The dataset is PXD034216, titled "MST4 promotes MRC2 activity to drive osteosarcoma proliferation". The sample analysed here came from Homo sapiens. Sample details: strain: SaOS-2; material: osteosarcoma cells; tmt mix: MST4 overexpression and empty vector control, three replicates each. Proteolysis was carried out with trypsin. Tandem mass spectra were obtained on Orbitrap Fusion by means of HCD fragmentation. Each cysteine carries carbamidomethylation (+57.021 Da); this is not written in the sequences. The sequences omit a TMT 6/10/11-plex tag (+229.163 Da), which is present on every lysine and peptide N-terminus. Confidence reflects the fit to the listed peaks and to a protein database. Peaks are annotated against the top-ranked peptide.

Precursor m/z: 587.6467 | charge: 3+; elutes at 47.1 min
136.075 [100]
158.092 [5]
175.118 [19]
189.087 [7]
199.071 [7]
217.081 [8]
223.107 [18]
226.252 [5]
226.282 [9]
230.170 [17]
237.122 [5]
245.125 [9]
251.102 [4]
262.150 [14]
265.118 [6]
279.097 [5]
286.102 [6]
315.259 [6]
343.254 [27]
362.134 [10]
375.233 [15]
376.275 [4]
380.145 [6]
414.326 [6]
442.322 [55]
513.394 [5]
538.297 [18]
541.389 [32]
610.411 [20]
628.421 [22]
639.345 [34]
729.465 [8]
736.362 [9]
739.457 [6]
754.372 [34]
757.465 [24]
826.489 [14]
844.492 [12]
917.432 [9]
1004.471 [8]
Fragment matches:
  175.118 y1
  262.150 y2
  375.233 y3
  538.297 y4
  639.345 y5
  754.372 y6
  917.432 y7
  1004.471 y8
  343.254 b1
  442.322 b2
  541.389 b3
  628.421 b4
  757.465 b5
  844.492 b6
  158.092 y1-NH3
  245.125 y2-NH3
  736.362 y6-H2O
  610.411 b4-H2O
  739.457 b5-H2O
  826.489 b6-H2O
  315.259 a1
  414.326 a2
  513.394 a3
  729.465 a5
  189.087 internal SE-CO
  199.071 internal SE-H2O
  217.081 internal SE
  223.107 internal SY-CO
  237.122 internal TY-CO
  251.102 internal SY
  265.118 internal TY
  279.097 internal YD
  362.134 internal ESY-H2O
  380.145 internal ESY
  136.075 imm. Y
  230.170 intact tag
Assignment: LVVSESYDTYISR, probability 0.99
Modifications: only the fixed ones
Precursor error: -0.7 ppm
Matched intensity: 96%
Bonds covered: 12 of 12
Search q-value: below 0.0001
Species: Homo sapiens
Order not fixed by the main ion series: none